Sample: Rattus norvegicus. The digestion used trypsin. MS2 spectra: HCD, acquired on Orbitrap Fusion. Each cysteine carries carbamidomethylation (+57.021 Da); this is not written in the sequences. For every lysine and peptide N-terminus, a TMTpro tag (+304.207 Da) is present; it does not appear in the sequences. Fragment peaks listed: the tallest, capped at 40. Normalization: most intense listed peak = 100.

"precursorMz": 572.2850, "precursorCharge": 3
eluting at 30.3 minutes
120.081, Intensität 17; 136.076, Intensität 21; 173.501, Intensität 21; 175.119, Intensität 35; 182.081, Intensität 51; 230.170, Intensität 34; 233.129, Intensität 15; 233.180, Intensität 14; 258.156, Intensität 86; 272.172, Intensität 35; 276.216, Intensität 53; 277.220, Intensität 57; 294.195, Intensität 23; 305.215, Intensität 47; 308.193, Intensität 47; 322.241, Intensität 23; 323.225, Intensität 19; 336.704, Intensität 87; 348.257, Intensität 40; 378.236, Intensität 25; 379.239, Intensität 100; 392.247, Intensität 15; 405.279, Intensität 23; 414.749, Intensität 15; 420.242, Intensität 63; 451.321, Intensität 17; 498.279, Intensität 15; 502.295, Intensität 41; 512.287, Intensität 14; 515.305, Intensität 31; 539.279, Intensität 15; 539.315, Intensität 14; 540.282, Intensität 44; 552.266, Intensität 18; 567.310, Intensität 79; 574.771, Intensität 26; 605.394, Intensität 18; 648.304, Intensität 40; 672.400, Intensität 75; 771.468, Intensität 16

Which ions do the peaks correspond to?
175.119 = y1 +R; 272.172 = y2 +P; 515.305 = y4 +SR; 258.156 = y4(2+); 574.771 = y9(2+); 648.304 = y10(2+) +F; 420.242 = b1 +D; 567.310 = b2 +F; 498.279 = y4-17; 392.247 = a1; 539.315 = a2; 120.081 = imm. F; 136.076 = imm. Y; 305.215 = intact tag

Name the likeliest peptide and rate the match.
DFPYEEDSRPR (prob. 0.99)

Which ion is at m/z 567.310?
The identity of the m/z 567.310 peak is b2: the first 2 residues (DF), charge 1+.

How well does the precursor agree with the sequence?
With a calculated m/z of 572.2834, the error comes to +2.8 ppm.

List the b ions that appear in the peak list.
b1 and b2.

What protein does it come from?
Splicing factor 45 (Rbm17, Q6AY02), residues 191 to 201.